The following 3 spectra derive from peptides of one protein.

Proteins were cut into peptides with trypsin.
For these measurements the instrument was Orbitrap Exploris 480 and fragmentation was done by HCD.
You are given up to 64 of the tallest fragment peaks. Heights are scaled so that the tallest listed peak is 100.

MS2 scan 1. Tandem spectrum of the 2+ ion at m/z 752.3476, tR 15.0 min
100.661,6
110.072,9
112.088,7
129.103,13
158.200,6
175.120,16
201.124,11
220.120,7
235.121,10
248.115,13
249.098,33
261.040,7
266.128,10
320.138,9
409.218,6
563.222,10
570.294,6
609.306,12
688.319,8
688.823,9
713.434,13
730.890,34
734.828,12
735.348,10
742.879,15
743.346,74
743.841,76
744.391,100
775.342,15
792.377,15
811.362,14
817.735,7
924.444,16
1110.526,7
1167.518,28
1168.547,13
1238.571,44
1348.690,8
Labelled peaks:
| m/z | ion |
|---|---|
| 175.120 | y1 |
| 409.218 | y3 |
| 609.306 | y5 |
| 811.362 | y7 |
| 924.444 | y8 |
| 1110.526 | y10 |
| 1167.518 | y11 |
| 1238.571 | y12 |
| 688.319 | y13++ |
| 266.128 | b2 |
| 248.115 | b2-H2O |
| 249.098 | b2-NH3 |
| 320.138 | b3-NH3 |
| 563.222 | b6-NH3 |
| 743.346 | prec-H2O++ |
| 743.841 | prec-NH3++ |
| 201.124 | internal-LS |
| 110.072 | immonium H |
| 112.088 | immonium R-NH3 |
| 688.823 | y13++ M+1 |
Putative IDs:
1. QHAGGELSDAEFSR 0.99

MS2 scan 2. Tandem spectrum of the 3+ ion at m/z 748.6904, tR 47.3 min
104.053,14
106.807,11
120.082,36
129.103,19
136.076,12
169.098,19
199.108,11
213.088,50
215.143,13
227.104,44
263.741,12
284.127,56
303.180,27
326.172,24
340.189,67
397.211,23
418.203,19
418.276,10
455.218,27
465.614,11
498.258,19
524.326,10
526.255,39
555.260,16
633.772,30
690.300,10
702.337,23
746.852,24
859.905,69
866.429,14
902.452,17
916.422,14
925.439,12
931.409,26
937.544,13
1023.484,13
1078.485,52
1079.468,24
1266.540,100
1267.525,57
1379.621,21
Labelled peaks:
| m/z | ion |
|---|---|
| 303.180 | y3 |
| 418.203 | y4 |
| 555.260 | y5 |
| 702.337 | y6 |
| 931.409 | y8 |
| 1078.485 | y9 |
| 1266.540 | y11 |
| 633.772 | y11++ |
| 1379.621 | y12 |
| 746.852 | y13++ |
| 859.905 | y15++ |
| 169.098 | b2 |
| 284.127 | b3 |
| 397.211 | b4 |
| 526.255 | b5 |
| 498.258 | a5 |
| 199.108 | internal-EP-CO |
| 213.088 | internal-PD |
| 227.104 | internal-EP |
| 326.172 | internal-PDL |
| 340.189 | internal-LEP |
| 455.218 | internal-PDLE |
| 104.053 | immonium M |
| 120.082 | immonium F |
Putative IDs:
1. APDLEPELIGMFNDFHDAGR 0.99

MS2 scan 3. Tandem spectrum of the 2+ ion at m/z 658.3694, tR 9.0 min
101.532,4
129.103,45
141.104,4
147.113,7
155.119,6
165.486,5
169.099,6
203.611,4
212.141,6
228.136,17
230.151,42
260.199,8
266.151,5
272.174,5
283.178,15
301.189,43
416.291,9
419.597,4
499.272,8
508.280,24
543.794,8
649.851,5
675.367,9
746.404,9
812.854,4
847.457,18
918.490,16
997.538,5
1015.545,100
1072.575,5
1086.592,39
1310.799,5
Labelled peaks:
| m/z | ion |
|---|---|
| 147.113 | y1 |
| 260.199 | y2 |
| 416.291 | y4 |
| 675.367 | y7 |
| 746.404 | y8 |
| 847.457 | y9 |
| 918.490 | y10 |
| 1015.545 | y11 |
| 508.280 | y11++ |
| 1086.592 | y12 |
| 543.794 | y12++ |
| 230.151 | b2 |
| 301.189 | b3 |
| 129.103 | y1-H2O |
| 997.538 | y11-H2O |
| 499.272 | y11-H2O++ |
| 212.141 | b2-H2O |
| 283.178 | b3-H2O |
| 649.851 | prec-NH3++ |
| 141.104 | internal-AP-CO |
| 169.099 | internal-AP |
Putative IDs:
1. TKAPATASGDGVLK 0.99

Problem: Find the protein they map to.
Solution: Chromosomal replication initiator protein DnaA (C3Y92_00005, A0A4P6HIW0, Solidesulfovibrio carbinolicus).

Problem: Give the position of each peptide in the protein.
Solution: TKAPATASGDGVLK (2-15), APDLEPELIGMFNDFHDAGR (219-238), QHAGGELSDAEFSR (323-336).

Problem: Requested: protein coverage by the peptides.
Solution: 11% (48 of 446 residues).